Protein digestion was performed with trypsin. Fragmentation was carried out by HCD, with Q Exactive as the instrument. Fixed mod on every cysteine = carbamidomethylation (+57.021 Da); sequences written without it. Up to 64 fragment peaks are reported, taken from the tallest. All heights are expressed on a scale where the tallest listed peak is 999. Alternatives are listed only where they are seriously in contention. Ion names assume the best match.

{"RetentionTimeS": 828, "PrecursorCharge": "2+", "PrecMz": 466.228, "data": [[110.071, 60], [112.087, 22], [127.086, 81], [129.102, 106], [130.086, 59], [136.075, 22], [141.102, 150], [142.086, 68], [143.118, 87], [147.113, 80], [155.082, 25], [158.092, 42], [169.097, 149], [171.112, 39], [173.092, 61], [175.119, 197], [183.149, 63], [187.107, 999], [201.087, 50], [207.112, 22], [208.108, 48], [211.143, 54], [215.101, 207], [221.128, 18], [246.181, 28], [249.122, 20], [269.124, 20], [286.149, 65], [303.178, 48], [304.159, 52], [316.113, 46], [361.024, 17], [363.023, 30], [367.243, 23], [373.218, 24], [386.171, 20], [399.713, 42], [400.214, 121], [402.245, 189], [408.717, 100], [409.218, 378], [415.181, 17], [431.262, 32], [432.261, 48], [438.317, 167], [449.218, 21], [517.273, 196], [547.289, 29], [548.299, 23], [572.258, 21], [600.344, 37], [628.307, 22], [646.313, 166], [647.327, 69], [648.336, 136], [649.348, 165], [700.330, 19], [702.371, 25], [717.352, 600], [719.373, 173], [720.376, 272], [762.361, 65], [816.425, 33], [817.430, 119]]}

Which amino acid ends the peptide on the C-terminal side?
Residue: arginine (R).

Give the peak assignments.
112.087 is immonium R-NH3; 143.118 is int. VA-CO; 158.092 is y1-NH3; 171.112 is int. VA; 173.092 is int. AE-CO; 175.119 is y1; 187.107 is a2; 201.087 is int. AE; 215.101 is b2; 286.149 is y2-NH3; 303.178 is y2; 316.113 is int. AED; 399.713 is y7-H2O²⁺; 402.245 is y3; 408.717 is y7²⁺; 415.181 is b4; 517.273 is y4; 628.307 is y5-H2O; 646.313 is y5; 700.330 is y6-NH3; 717.352 is y6; 816.425 is y7

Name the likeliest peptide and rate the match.
DVAEDVQR (secure, 99%)

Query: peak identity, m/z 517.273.
What appears at m/z 517.273 is y4, namely the last 4 residues (DVQR), charge 1+.

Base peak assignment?
m/z 187.107 is labelled a2, which refers to the first 2 residues (DV), charge 1+, minus CO.

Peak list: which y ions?
y1, y2, y3, y4, y5, y6 and y7.